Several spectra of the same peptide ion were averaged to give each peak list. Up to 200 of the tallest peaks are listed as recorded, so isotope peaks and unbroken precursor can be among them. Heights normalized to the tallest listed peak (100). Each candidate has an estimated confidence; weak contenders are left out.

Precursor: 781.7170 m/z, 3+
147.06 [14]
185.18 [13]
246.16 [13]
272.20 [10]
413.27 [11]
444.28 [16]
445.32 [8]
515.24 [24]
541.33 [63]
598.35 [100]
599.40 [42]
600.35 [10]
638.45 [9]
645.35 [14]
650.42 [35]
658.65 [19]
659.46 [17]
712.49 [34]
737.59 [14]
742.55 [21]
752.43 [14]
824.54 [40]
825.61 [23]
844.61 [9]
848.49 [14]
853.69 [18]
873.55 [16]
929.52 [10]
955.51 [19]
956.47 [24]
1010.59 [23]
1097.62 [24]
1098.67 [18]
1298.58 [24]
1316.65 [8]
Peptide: QHHELDETQQSWLLGPPEAK 90%
Modifications: none | Formula: C103H155N29O34 | Order taken from the database: Q1-L5, D6-Q10, P17-A19
Fragment ions: y1+ at 147.06; y4+ at 444.28; y5+ at 541.33; y6+ at 598.35; y8+ at 824.54; y9+ at 1010.59; y10+ at 1097.62; b5+ at 645.35; b14++ at 873.55; b4-NH3+ at 515.24; y6+ 13C at 599.40; y8+ 13C at 825.61; y10+ 13C at 1098.67

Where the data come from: The sample comes from Zea mays. Spectra were acquired by HCD fragmentation. Fragment tolerance: 0.5 m/z.